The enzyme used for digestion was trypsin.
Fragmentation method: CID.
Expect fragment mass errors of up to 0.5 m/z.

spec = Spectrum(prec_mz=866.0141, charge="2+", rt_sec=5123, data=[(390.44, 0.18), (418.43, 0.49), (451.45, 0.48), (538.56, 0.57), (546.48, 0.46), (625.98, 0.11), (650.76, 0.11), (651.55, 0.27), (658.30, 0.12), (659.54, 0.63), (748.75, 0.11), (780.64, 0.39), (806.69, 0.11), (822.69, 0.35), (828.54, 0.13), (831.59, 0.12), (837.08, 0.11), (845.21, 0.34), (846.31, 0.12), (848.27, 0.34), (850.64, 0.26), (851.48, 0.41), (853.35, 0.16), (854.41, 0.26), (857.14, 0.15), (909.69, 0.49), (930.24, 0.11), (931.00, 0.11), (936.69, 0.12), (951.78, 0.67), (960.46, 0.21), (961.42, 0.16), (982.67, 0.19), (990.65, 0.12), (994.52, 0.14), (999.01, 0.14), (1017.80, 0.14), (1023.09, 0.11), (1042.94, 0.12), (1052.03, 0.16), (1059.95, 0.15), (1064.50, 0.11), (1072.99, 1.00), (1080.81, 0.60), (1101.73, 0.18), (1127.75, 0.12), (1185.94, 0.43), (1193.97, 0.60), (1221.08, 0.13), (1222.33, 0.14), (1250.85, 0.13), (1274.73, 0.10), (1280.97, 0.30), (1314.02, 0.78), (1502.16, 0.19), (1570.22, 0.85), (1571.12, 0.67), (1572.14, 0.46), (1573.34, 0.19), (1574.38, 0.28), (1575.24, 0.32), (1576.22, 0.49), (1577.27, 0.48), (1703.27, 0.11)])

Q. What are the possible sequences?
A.
- [TMTpro]-LQIYEEISK[TMTpro] (prob. 99%)

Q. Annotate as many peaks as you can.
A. 1072.99 is y6+, 1314.02 is y8+, 951.78 is b5+, 659.54 is b3+, 1193.97 is b7+, 1080.81 is b6+, 538.56 is y2+, 418.43 is b1+, 909.69 is y5+, 451.45 is y1+, 546.48 is b2+, 1185.94 is y7+, 780.64 is y4+, 822.69 is b4+, 1280.97 is b8+, 651.55 is y3+, 390.44 is a1+, 857.14 is parent-H2O++

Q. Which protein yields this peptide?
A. N-alpha-acetyltransferase 16, NatA auxiliary subunit (NAA16, Q6N069), residues 277 to 285.

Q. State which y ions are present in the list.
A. y1, y2, y3, y4, y5, y6, y7 and y8.

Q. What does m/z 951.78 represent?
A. The ion at m/z 951.78 is b5+, corresponding to the first 5 residues (LQIYE), charge 1+.

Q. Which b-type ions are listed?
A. b1, b2, b3, b4, b5, b6, b7 and b8.